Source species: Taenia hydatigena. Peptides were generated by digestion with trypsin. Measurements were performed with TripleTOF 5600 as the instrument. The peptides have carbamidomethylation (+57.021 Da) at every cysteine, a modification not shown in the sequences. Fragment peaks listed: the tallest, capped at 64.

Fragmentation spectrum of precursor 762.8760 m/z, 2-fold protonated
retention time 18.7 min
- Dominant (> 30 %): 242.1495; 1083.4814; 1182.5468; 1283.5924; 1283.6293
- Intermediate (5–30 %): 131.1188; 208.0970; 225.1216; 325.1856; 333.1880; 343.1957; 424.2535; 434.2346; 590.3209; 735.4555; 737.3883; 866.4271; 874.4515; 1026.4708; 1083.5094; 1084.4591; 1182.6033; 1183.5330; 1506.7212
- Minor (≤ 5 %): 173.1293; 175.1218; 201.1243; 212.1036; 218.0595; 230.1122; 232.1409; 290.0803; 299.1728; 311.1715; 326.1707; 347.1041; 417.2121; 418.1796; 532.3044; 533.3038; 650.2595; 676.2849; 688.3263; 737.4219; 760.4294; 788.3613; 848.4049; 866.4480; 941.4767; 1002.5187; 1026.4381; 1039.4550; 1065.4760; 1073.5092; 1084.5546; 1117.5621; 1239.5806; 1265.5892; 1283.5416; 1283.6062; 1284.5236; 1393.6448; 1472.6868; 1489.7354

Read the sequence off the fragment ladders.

Precursor record: m/z 762.8760 | charge 2+ | neutral mass 1523.737 Da.

Take water plus a proton (19.018) as the start and read the y series from the C-terminus:
y1 175.1218: +156.1040 = R
y2 232.1409: +57.0191 = G
y3 333.1880: +101.0471 = T
y4 434.2346: +101.0466 = T
y5 533.3038: +99.0692 = V
y6 590.3209: +57.0171 = G
y7 737.3883: +147.0674 = F
y8 866.4271: +129.0388 = E
y9 1026.4708: +160.0437 = C(+57.02)
y10 1083.4814: +57.0106 = G
y11 1182.5468: +99.0654 = V
y12 1283.6062: +101.0594 = T
Final y -> MH+: 241.14 = a gap (could be L/I + Q, in either order)

b series read N-terminus first; origin at a proton (1.007):
b2 242.1495: +241.1422 = a gap (could be L/I + Q, in either order)
b3 343.1957: +101.0462 = T
b 788.3613: +445.1656 = residues left unassigned

The steps fix <gap 241.1422>TVGCEFGVTTGR, where a mass stands for residues that they leave open.

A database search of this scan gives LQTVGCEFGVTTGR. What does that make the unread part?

241.1422: LQ, 241.143 by calculation
The whole peptide comes to 1523.740 Da, against 1523.737 measured.

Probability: 99%
Fragment ions: 175.12 [y1] | 232.14 [y2] | 333.19 [y3] | 434.23 [y4] | 533.30 [y5] | 590.32 [y6] | 737.39 [y7] | 866.43 [y8] | 1026.47 [y9] | 1083.48 [y10] | 1182.55 [y11] | 1283.61 [y12] | 242.15 [b2] | 343.20 [b3] | 788.36 [b7] | 417.21 [y4-NH3] | 1065.48 [y10-H2O] | 1265.59 [y12-H2O] | 1393.64 [y13-H2O] | 225.12 [b2-NH3] | 325.19 [b3-H2O] | 326.17 [b3-NH3] | 424.25 [b4-H2O] | 1073.51 [b10-H2O] | 173.13 [internal-TV-CO] | 201.12 [internal-TV] | 212.10 [internal-QT-H2O] | 218.06 [internal-GC] | 230.11 [internal-QT] | 290.08 [internal-CE] | 347.10 [internal-GCE]